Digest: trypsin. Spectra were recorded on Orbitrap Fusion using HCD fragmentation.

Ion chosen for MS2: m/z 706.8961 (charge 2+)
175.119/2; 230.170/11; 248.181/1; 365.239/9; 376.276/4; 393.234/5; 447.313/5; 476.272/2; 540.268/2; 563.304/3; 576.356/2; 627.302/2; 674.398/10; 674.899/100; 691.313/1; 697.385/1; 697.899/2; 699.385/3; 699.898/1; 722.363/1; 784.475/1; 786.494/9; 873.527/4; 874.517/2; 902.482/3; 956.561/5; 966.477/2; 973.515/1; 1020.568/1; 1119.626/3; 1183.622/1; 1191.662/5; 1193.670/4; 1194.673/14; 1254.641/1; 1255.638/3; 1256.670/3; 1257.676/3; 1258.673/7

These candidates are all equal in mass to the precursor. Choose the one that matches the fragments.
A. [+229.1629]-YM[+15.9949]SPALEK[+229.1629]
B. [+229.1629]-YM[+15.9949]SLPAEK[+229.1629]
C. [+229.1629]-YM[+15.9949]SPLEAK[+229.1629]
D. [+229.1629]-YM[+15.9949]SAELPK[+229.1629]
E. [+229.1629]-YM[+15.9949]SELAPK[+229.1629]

Option C.

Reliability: 99%
Marked peaks:
376.276 → y1
447.313 → y2
576.356 → y3
786.494 → y5
873.527 → y6
1020.568 → y7
393.234 → b1
540.268 → b2
627.302 → b3
966.477 → b6
956.561 → y7-CH4SO
476.272 → b2-CH4SO
563.304 → b3-CH4SO
902.482 → b6-CH4SO
973.515 → b7-CH4SO
365.239 → a1
674.899 → precursor-CH4SO²⁺
697.899 → precursor-H2O²⁺
230.170 → intact tag